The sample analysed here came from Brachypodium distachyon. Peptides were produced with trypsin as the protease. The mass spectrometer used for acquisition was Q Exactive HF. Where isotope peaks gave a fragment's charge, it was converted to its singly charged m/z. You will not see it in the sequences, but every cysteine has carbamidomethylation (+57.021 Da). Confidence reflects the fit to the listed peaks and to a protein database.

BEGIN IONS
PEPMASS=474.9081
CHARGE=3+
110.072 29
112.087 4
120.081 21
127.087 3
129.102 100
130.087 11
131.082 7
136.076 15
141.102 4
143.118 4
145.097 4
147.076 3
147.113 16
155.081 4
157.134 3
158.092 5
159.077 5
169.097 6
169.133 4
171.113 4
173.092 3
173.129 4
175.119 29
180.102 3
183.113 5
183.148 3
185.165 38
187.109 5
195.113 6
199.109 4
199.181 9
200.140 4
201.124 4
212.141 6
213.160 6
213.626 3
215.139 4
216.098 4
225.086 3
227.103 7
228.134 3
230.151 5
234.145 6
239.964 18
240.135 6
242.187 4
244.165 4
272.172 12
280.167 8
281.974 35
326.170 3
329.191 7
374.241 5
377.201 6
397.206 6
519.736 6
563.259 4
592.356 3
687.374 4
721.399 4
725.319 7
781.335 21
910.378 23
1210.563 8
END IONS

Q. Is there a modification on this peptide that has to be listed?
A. No modification to report.

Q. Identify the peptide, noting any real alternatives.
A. IVATKESMGEAMR (confidence 99%)

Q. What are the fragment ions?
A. 112.087 imm(R-NH3), 158.092 y1-NH3, 175.119 y1, 185.165 a2, 213.160 b2, 377.201 y3, 519.736 y9²⁺, 563.259 y5, 781.335 y7, 910.378 y8, 1210.563 y11

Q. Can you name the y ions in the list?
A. y1, y3, y5, y7, y8, y9 and y11.